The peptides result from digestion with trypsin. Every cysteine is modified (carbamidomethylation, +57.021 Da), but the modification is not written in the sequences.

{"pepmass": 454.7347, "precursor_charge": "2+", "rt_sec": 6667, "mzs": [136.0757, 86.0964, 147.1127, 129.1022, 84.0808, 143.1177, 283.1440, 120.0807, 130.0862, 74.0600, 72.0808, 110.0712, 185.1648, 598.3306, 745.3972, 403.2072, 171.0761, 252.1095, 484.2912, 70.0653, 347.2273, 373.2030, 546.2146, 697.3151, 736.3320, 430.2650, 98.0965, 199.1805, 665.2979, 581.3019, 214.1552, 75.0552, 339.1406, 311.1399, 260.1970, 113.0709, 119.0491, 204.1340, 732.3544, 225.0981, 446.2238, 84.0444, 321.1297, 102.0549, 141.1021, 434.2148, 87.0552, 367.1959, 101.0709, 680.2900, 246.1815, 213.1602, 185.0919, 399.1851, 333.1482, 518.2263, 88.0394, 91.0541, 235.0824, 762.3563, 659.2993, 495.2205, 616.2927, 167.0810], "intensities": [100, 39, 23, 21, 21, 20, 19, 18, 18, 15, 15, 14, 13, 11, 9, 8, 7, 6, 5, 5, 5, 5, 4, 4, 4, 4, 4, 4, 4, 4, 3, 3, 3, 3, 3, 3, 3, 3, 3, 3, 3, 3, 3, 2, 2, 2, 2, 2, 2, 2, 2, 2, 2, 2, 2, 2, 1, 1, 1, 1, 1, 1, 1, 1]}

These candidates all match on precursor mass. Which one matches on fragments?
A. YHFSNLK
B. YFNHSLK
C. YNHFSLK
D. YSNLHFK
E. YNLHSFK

The answer is B. Matched b and y ions stand at 5 for A, 9 for B, 6 for C, 4 for D and 4 for E.

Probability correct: 0.99
Identified fragments:
| m/z | ion |
|---|---|
| 84.0808 | imm(K-NH3) |
| 86.0964 | imm(L/I) |
| 87.0552 | imm(N) |
| 110.0712 | imm(H) |
| 120.0807 | imm(F) |
| 129.1022 | y1-H2O |
| 130.0862 | y1-NH3 |
| 136.0757 | imm(Y) |
| 147.1127 | y1 |
| 225.0981 | int(HS) |
| 252.1095 | int(NH) |
| 260.1970 | y2 |
| 283.1440 | a2 |
| 311.1399 | b2 |
| 321.1297 | int(NHS-H2O) |
| 339.1406 | int(NHS) |
| 347.2273 | y3 |
| 373.2030 | y6^2+ |
| 446.2238 | parent-NH3^2+ |
| 484.2912 | y4 |
| 581.3019 | y5-NH3 |
| 598.3306 | y5 |
| 745.3972 | y6 |
| 762.3563 | b6 |